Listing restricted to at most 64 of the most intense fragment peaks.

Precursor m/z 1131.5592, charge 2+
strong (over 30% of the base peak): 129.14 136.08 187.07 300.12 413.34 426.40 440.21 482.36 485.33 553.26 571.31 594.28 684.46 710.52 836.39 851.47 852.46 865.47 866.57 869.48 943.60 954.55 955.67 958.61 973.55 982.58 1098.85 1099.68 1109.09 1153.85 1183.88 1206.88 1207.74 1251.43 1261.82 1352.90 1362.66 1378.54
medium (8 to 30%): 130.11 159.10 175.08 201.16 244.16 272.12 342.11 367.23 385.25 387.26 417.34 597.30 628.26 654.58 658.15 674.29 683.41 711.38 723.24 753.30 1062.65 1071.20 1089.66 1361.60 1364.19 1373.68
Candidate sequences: {"DALLSALSIQNYHLECNETK": 0.99}
Molecular formula: C97H156N26O34S; Theoretical neutral mass: 2261.0998 Da; Bond coverage: 11 of 19; Protein match: Spectrin beta chain, non-erythrocytic 1 (Sptbn1, Q62261); Protein's organism: Mus musculus
Fragment ions:
300.12: b3
973.55: y8
571.31: b6
136.08: immonium Y
553.26: b6-H2O
413.34: b4
187.07: b2
482.36: b5-H2O
943.60: b17^2+
836.39: y7
129.14: y1-H2O
594.28: y5
684.46: b7
1378.54: y11
1362.66: y11-NH3 M+1
159.10: a2
723.24: y6
1361.60: y11-NH3
753.30: b8-H2O
272.12: a3
385.25: a4

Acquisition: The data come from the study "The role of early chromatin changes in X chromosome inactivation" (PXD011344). The biological material was derived from Mus musculus. The sample: strain: TX1072 female embryonic stem cell line or derived clone; material: embryonic stem cell nuclear extract; extract: anti-FLAG immunoprecipitation, on-bead digest. Digestion of the proteins employed trypsin. Acquired on Orbitrap Fusion with HCD. Fragment tolerance: 0.5 m/z.